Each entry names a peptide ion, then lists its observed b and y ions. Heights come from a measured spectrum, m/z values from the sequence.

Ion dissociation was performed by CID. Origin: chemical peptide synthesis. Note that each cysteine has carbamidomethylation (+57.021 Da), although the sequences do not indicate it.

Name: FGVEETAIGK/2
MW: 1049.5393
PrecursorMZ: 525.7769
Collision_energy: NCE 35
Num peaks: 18
204.134 24 y2
205.097 28 b2
304.166 17 b3
317.218 11 y3
388.255 14 y4
423.732 33 y8++
433.208 18 b4
452.243 7 y9++
489.303 24 y5
562.251 5 b5
618.346 48 y6
663.298 3 b6
734.336 8 b7
747.388 100 y7
846.457 30 y8
847.420 30 b8
903.478 23 y9
904.441 13 b9

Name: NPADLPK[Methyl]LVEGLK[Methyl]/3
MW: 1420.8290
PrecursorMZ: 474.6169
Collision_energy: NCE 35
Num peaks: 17
212.103 10 b2
230.642 2 y4++
280.176 4 y5++
283.140 4 b3
331.234 12 y3
398.167 4 b4
407.773 4 y7++
432.253 2 b8++
456.300 100 y8++
460.277 27 y4
512.842 27 y9++
546.308 2 b10++
559.345 6 y5
570.355 41 y10++
605.874 59 y11++
654.400 18 y12++
672.429 2 y6

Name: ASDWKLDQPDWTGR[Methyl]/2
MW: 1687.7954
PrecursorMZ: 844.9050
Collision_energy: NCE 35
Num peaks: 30
274.103 2 b3
347.204 8 y3
437.214 1 y7++
460.183 13 b4
494.728 2 y8++
533.283 43 y4
588.278 7 b5
615.317 21 y10++
648.310 8 y5
671.807 5 b11++
701.362 33 b6
708.357 100 y11++
722.331 1 b12++
745.363 90 y6
750.841 2 b13++
765.870 18 y12++
809.386 5 y13++
816.389 87 b7
873.421 64 y7
944.447 37 b8
988.448 70 y8
1041.500 3 b9
1101.532 86 y9
1156.527 23 b10
1229.627 13 y10
1342.606 4 b11
1415.707 2 y11
1443.654 3 b12
1500.675 2 b13
1530.734 1 y12

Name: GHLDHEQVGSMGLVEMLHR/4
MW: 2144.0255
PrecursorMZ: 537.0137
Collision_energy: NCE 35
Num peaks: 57
175.119 6 y1
187.424 1 b5+++
195.088 11 b2
213.135 1 y3++
229.120 8 y5+++
278.655 9 y4++
280.632 4 b5++
299.837 1 y7+++
308.172 4 b3
312.178 16 y2
325.154 1 b9+++
343.176 9 y5++
345.154 10 b6++
354.165 5 b10+++
391.535 6 y10+++
392.710 16 y6++
409.183 21 b7++
416.852 4 b12+++
423.199 16 b4
425.262 26 y3
443.565 2 y12+++
449.252 5 y7++
458.717 24 b8++
477.763 10 y8++
486.251 2 y13+++
487.228 10 b9++
530.744 2 b10++
543.283 4 y9++
556.302 43 y4
560.258 14 b5
574.952 18 y15+++
586.799 14 y10++
596.264 5 b11++
611.959 2 b17+++
613.294 19 y16+++
615.310 74 y11++
624.775 66 b12++
650.989 36 y17+++
657.645 9 b18+++
664.844 43 y12++
681.317 100 b13++
685.345 69 y5
689.300 8 b6
728.874 14 y13++
730.851 35 b14++
784.413 19 y6
793.395 5 y14++
795.372 34 b15++
817.359 5 b7
860.893 9 b16++
861.924 4 y15++
897.497 1 y7
916.427 2 b8
917.435 4 b17++
954.519 2 y8
975.980 1 y17++
1248.543 2 b12